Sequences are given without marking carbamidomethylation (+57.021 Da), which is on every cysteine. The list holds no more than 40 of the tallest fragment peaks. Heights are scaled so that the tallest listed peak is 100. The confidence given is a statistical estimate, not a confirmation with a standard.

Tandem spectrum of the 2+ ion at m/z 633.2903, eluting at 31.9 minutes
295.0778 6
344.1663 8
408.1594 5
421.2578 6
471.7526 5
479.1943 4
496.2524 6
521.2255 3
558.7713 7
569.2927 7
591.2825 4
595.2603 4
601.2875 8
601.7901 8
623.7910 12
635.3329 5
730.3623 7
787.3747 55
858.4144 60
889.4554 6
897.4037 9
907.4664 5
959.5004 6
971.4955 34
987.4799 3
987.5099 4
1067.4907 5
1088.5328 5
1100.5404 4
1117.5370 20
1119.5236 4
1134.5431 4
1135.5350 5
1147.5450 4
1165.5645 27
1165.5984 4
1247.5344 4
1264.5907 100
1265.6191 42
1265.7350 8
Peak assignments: y4 (496.25), y6 (730.36), y7 (787.37), y8 (858.41), y9 (971.50), b2 (295.08), b3 (408.16), b4 (479.19), b3-CH4SO (344.17), parent-CH4SO(2+) (601.29), parent-CH4SO(2+) M+1 (601.79)
Rank 1: M[Oxidation]M[Oxidation]IAGFSAYSR
Probability correct: 99%
Mods: oxidation on M1 and oxidation on M2; Chemical formula: C54H84N14O17S2; Monoisotopic mass: 1264.5580 Da; Mass error: +6.3 ppm; Cleavages seen: 5 of 10; Protein: Serine hydroxymethyltransferase (glyA, A0A3M7TFI4); Taxon: Chryseobacterium nematophagum; Observed mass: 1264.566 Da

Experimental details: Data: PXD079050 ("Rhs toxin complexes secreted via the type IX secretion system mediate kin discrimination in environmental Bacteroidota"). Sampled organism(s): Chryseobacterium nematophagum. The sample: material: culture supernatant (secreted proteins); time: overnight culture; extract: TCA precipitation. Protease for the digest: trypsin. Tandem mass spectra were obtained on timsTOF HT.